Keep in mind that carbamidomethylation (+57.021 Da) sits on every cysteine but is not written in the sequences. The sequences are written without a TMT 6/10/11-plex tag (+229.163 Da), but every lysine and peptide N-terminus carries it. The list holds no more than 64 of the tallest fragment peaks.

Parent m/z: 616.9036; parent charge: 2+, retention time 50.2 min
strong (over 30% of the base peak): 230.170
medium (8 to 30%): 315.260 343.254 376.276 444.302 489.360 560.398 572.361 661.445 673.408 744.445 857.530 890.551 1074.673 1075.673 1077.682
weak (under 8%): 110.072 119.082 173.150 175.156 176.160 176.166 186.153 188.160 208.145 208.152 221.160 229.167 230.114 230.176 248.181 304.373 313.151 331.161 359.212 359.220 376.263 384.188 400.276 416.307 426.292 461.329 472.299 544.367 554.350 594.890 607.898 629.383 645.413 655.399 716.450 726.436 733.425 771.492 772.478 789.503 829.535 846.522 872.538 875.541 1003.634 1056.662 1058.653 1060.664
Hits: {"ITQTALK": "99%"}
Mods: only the fixed ones
Elemental formula: C50[13C]8H103N11[15N]2O15
Precursor mass error: +1.7 ppm
Share of listed intensity explained: 73%
Cleavages seen: 6 of 6
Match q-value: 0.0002
Protein match: Lysophosphatidylcholine acyltransferase 2 (LPCAT2, Q7L5N7)
Precursor neutral mass: 1231.793 Da
Peaks accounted for:
ion	m/z
int. TQ	230.114
intact tag	230.170
int. TQT-H2O	313.151
a1+	315.260
int. TQT	331.161
b1+	343.254
y1+	376.276
a2+	416.307
b2-H2O+	426.292
b2+	444.302
y2+	489.360
a3+	544.367
b3-H2O+	554.350
y3+	560.398
b3+	572.361
parent-H2O++	607.898
a4+	645.413
b4-H2O+	655.399
y4+	661.445
b4+	673.408
a5+	716.450
b5-H2O+	726.436
b5+	744.445
y5-H2O+	771.492
y5-NH3+	772.478
y5+	789.503
a6+	829.535
b6+	857.530
y6-H2O+	872.538
y6+	890.551

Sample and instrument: organism=Homo sapiens. Methanol/chloroform precipitation, urea lysis, LysC/trypsin digestion, C18 SepPak desalting, TMT labelling, pooling, high-pH reversed-phase fractionation (8 fractions); Q Exactive HF. Digestion enzyme: trypsin. Instrument used: Q Exactive HF. Fragmentation used: HCD.